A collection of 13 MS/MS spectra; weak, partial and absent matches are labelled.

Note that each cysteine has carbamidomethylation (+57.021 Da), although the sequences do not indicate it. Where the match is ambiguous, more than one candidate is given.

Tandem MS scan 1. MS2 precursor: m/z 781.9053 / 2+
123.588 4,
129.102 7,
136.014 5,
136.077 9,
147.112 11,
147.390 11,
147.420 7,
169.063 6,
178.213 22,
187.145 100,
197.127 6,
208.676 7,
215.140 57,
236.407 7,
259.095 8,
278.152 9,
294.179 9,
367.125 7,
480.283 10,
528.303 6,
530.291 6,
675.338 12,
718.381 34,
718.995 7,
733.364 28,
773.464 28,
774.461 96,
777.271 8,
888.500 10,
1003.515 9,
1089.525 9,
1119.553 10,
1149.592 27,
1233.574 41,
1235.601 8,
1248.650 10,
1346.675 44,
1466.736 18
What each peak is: none
Likeliest peptide: no reliable match

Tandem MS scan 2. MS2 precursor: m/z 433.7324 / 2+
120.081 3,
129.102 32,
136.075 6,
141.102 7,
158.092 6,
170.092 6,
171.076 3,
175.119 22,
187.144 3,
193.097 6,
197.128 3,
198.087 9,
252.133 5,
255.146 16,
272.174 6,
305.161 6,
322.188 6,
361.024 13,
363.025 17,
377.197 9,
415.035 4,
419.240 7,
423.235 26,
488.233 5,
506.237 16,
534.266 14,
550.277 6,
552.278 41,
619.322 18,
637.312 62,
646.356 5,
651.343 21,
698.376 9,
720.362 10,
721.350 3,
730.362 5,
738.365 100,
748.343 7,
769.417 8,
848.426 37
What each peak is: 175.119 -> y1, 272.174 -> y2, 419.240 -> y3, 550.277 -> y4, 637.312 -> y5, 738.365 -> y6, 158.092 -> y1-NH3, 255.146 -> y2-NH3, 720.362 -> y6-H2O, 120.081 -> F immonium
Likeliest peptide: KTSMFPR (99%)

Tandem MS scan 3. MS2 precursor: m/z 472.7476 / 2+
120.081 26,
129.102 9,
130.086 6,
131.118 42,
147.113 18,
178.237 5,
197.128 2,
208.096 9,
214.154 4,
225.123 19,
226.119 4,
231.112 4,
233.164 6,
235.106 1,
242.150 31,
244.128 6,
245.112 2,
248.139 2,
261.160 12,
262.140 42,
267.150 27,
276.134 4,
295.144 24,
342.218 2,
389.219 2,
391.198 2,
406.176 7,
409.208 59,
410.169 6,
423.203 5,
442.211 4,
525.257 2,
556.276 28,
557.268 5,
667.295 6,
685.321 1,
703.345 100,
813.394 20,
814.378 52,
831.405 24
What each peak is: 147.113 -> y1, 262.140 -> y2, 409.208 -> y3, 556.276 -> y4, 703.345 -> y5, 831.405 -> y6, 242.150 -> b2, 389.219 -> b3, 129.102 -> y1-H2O, 130.086 -> y1-NH3, 244.128 -> y2-H2O, 245.112 -> y2-NH3, 391.198 -> y3-H2O, 813.394 -> y6-H2O, 814.378 -> y6-NH3, 225.123 -> b2-NH3, 214.154 -> a2, 248.139 -> int QF-CO, 267.150 -> int FF-CO, 276.134 -> int QF, 295.144 -> int FF, 410.169 -> int FFD, 423.203 -> int QFF, 442.211 -> int FFF, 120.081 -> F immonium
Likeliest peptide: LQFFFDK (98%)

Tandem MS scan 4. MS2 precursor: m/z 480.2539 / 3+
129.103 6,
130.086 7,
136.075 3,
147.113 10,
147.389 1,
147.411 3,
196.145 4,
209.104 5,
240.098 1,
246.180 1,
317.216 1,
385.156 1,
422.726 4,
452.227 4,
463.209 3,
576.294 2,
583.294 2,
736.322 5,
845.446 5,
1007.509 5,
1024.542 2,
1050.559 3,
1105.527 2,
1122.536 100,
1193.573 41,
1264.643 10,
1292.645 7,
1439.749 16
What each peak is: 147.113 -> y1, 246.180 -> y2, 317.216 -> y3, 422.726 -> b7(2+), 1007.509 -> b8, 1122.536 -> b9, 1193.573 -> b10, 1292.645 -> b11, 129.103 -> y1-H2O, 130.086 -> y1-NH3, 1264.643 -> y11-H2O, 136.075 -> Y immonium
Likeliest peptide: RRMGLTEYDAVK (90%)

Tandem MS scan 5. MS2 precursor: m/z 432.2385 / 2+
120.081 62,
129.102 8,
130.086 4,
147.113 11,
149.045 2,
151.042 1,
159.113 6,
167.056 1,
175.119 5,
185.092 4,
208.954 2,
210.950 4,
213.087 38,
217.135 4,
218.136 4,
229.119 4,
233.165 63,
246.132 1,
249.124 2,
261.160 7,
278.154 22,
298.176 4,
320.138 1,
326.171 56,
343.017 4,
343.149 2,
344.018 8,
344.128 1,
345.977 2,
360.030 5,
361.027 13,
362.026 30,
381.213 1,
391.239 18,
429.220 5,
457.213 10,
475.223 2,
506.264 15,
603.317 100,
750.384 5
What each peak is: 147.113 -> y1, 278.154 -> y2, 391.239 -> y3, 506.264 -> y4, 603.317 -> y5, 750.384 -> y6, 261.160 -> b2, 129.102 -> y1-H2O, 130.086 -> y1-NH3, 233.165 -> a2, 185.092 -> int PD-CO, 213.087 -> int PD, 229.119 -> int DI, 326.171 -> int PDI, 457.213 -> int PDIM, 120.081 -> F immonium
Likeliest peptide: LFPDIMK (90%)

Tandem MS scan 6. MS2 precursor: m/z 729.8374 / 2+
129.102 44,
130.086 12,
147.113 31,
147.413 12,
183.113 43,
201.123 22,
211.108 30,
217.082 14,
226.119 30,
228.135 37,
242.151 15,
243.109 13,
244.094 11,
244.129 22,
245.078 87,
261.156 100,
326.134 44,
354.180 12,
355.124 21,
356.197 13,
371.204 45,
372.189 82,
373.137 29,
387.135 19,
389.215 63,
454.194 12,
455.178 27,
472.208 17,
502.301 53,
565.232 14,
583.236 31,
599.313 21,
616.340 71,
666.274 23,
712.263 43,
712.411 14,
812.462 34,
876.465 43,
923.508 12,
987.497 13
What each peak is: none
Likeliest peptide: no confident match

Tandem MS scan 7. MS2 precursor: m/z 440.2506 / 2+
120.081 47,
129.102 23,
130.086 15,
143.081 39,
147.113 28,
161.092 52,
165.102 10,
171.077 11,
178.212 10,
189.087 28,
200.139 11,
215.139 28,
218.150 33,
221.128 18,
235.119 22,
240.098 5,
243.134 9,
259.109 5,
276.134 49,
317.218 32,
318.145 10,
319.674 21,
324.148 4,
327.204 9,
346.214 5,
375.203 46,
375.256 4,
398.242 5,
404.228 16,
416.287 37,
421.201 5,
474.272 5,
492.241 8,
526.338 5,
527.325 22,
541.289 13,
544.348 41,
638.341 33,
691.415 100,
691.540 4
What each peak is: 147.113 -> y1, 218.150 -> y2, 317.218 -> y3, 416.287 -> y4, 544.348 -> y5, 691.415 -> y6, 346.214 -> y6(2+), 189.087 -> b2, 129.102 -> y1-H2O, 130.086 -> y1-NH3, 200.139 -> y2-H2O, 527.325 -> y5-NH3, 171.077 -> b2-H2O, 318.145 -> b3-H2O, 161.092 -> a2, 276.134 -> int FQ, 327.204 -> int QVV, 375.203 -> int FQV, 398.242 -> int QVVA, 474.272 -> int FQVV, 120.081 -> F immonium
Likeliest peptide: STFQVVAK (98%)

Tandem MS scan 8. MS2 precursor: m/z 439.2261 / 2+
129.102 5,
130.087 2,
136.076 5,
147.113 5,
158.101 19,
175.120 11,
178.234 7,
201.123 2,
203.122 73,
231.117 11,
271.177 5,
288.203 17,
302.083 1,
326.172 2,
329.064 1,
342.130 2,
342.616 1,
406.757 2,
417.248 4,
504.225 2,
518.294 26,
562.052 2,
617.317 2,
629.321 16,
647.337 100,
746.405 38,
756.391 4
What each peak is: 175.120 -> y1, 288.203 -> y2, 417.248 -> y3, 518.294 -> y4, 647.337 -> y5, 746.405 -> y6, 231.117 -> b2, 271.177 -> y2-NH3, 629.321 -> y5-H2O, 203.122 -> a2
Likeliest peptide: MVETELR (98%)

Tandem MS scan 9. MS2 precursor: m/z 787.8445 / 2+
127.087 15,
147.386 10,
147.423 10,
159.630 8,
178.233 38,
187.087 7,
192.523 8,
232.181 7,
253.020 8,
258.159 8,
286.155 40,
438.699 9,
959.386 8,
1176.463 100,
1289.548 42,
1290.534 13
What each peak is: 959.386 -> y8, 1176.463 -> y10, 1289.548 -> y11, 286.155 -> b2, 258.159 -> a2
Likeliest peptide: VWLGCGDESHVCR (75%) / another sequence or form (25%)

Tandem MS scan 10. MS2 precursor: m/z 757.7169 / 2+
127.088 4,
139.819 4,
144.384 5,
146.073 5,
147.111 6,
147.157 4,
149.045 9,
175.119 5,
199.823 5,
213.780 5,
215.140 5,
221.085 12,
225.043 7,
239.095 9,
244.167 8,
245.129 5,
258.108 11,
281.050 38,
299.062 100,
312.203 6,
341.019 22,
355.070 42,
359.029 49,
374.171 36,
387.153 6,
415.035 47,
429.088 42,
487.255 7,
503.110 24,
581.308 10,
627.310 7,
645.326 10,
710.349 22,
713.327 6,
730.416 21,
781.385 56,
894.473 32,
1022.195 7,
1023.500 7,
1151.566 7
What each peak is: none
Likeliest peptide: no peptide assigned

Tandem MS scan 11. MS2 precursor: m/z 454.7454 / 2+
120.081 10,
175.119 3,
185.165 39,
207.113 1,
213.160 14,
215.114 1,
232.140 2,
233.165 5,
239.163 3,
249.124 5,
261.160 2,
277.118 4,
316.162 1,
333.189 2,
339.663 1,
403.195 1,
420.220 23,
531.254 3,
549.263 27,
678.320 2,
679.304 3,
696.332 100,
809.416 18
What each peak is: 175.119 -> y1, 232.140 -> y2, 333.189 -> y3, 420.220 -> y4, 549.263 -> y5, 696.332 -> y6, 809.416 -> y7, 213.160 -> b2, 215.114 -> y2-NH3, 316.162 -> y3-NH3, 403.195 -> y4-NH3, 531.254 -> y5-H2O, 678.320 -> y6-H2O, 679.304 -> y6-NH3, 339.663 -> y6-H2O(2+), 185.165 -> a2, 233.165 -> int LF-CO, 249.124 -> int FE-CO, 261.160 -> int LF, 277.118 -> int FE, 120.081 -> F immonium
Likeliest peptide: VLFESTGR (99%)

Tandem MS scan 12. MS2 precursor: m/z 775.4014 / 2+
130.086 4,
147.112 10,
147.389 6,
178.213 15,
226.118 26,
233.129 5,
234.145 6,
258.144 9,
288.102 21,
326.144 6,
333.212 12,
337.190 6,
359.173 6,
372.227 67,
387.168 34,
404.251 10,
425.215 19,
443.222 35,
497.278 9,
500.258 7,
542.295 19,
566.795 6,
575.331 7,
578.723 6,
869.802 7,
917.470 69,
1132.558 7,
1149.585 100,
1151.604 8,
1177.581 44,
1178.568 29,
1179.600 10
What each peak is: none
Likeliest peptide: no peptide assigned

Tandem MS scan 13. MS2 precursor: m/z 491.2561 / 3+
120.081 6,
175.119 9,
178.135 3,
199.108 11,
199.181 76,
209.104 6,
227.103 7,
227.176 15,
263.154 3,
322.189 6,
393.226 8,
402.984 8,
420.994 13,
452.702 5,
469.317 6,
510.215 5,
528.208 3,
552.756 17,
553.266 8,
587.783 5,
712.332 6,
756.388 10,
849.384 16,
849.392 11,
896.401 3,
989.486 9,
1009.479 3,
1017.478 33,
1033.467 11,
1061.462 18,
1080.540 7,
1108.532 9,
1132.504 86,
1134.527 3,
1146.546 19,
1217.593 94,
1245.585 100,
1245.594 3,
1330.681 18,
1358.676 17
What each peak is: none
Likeliest peptide: none found

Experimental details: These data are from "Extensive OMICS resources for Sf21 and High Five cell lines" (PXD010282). The study covers Spodoptera frugiperda and Trichoplusia ni. Proteins were proteolysed with trypsin. The software merged each recognised isotope cluster into one peak at charge 1.